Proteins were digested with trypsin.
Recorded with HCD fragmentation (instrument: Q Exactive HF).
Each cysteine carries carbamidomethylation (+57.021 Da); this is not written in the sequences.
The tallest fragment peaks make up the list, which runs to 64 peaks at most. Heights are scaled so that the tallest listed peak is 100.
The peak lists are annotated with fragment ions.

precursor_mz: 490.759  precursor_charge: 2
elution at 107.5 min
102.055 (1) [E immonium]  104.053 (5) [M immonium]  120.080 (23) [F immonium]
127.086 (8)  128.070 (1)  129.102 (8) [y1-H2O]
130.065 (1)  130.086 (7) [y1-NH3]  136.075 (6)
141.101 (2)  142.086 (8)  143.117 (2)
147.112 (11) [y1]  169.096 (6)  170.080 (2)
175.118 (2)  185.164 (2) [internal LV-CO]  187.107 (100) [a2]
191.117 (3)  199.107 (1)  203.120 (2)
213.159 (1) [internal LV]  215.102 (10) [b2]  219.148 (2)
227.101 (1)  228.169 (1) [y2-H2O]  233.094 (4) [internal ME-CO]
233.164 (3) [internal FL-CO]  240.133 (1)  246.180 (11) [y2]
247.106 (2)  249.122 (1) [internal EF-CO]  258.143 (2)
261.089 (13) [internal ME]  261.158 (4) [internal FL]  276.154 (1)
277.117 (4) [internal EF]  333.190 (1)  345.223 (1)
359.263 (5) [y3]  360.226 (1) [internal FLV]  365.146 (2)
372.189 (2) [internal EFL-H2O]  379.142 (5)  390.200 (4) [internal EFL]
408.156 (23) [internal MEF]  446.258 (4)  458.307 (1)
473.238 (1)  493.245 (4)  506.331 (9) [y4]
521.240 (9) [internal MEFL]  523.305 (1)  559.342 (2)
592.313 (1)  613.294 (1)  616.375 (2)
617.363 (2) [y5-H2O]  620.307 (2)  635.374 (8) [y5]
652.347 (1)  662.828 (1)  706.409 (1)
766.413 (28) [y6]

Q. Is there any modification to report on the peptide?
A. No reportable modification.

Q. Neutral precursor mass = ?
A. In daltons, 979.503, from (m/z − 1.00728) × 2.

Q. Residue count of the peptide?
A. Residue count: 8.

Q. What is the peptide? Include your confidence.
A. DVMEFLVK - secure, 99%

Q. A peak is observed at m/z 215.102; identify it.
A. m/z 215.102 is identified as b2, representing the first 2 residues (DV), charge 1+.